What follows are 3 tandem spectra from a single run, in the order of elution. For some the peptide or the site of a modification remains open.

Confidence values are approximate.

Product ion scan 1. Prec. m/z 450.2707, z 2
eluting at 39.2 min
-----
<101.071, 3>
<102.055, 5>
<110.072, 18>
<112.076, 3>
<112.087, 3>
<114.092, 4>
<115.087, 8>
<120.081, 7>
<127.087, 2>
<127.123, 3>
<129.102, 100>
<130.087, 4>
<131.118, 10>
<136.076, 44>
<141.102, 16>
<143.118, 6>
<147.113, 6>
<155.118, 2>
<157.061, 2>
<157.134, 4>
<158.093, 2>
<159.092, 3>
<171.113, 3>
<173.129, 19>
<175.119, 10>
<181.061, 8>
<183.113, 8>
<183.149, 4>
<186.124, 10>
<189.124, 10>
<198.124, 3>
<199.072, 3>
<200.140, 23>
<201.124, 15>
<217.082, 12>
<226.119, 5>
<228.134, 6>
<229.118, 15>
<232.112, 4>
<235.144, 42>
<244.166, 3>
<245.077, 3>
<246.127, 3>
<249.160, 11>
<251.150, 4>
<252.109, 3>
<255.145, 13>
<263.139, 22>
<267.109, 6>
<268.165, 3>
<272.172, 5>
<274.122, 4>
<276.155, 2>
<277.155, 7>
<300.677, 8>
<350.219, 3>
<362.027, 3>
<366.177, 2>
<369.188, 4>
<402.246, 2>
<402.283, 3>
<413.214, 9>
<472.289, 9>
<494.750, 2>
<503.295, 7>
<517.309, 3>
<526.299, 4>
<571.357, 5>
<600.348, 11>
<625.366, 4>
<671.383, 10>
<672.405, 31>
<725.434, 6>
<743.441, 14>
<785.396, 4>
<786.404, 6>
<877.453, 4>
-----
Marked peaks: 147.113 = y1, 244.166 = y4++, 672.405 = y6, 228.134 = b2, 413.214 = b4, 526.299 = b5, 129.102 = y1-H2O, 130.087 = y1-NH3, 200.140 = a2
Best candidate: LNNALLNK (very weak)

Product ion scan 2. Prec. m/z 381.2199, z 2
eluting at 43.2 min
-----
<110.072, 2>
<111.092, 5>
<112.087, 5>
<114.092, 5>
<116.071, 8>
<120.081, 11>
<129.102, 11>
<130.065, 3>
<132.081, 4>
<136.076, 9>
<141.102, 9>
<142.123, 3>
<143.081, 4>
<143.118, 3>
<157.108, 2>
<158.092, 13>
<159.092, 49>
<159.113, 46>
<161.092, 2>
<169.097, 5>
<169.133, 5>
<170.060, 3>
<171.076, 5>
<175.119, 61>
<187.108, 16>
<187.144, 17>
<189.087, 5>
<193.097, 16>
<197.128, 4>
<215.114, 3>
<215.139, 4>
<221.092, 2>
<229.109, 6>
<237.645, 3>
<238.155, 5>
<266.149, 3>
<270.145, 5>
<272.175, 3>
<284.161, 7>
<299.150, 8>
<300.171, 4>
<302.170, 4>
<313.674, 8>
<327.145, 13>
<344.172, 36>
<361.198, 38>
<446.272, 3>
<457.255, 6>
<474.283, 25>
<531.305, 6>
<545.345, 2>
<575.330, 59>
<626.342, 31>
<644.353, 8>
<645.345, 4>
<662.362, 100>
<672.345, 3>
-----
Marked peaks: 175.119 = y1, 474.283 = y4, 237.645 = y4++, 575.330 = y5, 662.362 = y6, 187.108 = b2, 157.108 = y1-H2O, 158.092 = y1-NH3, 457.255 = y4-NH3, 644.353 = y6-H2O, 169.097 = b2-H2O, 270.145 = b3-H2O, 159.113 = a2, 161.092 = ST-CO internal, 171.076 = ST-H2O internal, 189.087 = ST internal, 300.171 = GKN internal, 112.087 = imm(R-NH3)
Best candidate: VSTGKNR (weak)

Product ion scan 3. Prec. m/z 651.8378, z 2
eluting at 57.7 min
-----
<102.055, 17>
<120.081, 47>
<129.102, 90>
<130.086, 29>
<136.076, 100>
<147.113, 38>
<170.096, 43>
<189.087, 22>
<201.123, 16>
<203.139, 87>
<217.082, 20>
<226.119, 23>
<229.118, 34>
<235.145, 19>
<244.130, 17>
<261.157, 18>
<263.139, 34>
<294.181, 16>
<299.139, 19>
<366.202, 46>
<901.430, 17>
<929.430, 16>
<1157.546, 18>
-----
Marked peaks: no assignments
Best candidate: no peptide assigned

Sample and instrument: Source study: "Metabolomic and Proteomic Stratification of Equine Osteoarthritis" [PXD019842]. The sample analysed here came from Equus caballus. Synovial fluid treated with hyaluronidase and filtered; native or ProteoMiner-depleted; trypsin (plus Lys-C for depleted) digestion; nanoLC Q Exactive, 60, 90 or 120 min gradients. Sample details: material: synovial fluid; extract: ProteoMiner depleted. Digest: trypsin. The mass spectrometer used for acquisition was Q Exactive.